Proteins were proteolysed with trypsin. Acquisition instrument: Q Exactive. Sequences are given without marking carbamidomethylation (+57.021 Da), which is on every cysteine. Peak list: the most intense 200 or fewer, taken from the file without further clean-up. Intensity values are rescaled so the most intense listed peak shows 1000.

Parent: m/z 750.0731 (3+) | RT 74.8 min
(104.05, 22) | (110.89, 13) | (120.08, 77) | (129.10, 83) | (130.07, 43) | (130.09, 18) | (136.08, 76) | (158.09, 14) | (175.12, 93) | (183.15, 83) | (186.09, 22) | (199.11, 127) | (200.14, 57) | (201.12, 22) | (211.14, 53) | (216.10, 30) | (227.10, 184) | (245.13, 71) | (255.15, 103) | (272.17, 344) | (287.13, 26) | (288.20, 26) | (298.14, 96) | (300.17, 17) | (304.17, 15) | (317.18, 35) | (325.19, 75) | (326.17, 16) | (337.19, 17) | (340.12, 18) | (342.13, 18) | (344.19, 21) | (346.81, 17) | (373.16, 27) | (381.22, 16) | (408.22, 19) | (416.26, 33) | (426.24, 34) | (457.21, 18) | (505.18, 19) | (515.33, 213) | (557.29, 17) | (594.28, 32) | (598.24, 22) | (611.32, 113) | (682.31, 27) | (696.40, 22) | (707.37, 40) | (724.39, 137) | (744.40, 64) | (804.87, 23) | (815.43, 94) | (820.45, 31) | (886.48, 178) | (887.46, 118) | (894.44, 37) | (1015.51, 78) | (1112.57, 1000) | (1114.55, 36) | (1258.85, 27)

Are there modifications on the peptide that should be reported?
No, there is none to report.

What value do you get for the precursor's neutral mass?
2247.197 Da, calculated as (m/z − 1.00728) × 3.

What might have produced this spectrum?
WIPINTANLIPEAANDVQLR
Confidence in the match: secure

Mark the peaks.
y1: 175.12
y2: 288.20
y3: 416.26
y4: 515.33
y6: 744.40
y7: 815.43
y7++: 408.22
y8: 886.48
y9: 1015.51
y10: 1112.57
b2: 300.17
y1-NH3: 158.09
b6-H2O: 707.37
a2: 272.17
internal IP-CO: 183.15
internal AN: 186.09
internal PE-CO: 199.11
internal IP: 211.14
internal NT: 216.10
internal PE: 227.10
internal NTA: 287.13
internal PEA: 298.14
internal PIN: 325.19
internal PEAAND: 598.24

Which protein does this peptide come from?
Alpha-2-macroglobulin domain-containing protein (HMPREF9195_01660, A0AA87NR55, Treponema medium), residues 256 to 275.

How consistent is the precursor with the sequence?
The calculated value is m/z 750.0743, and the resulting error is -1.6 ppm.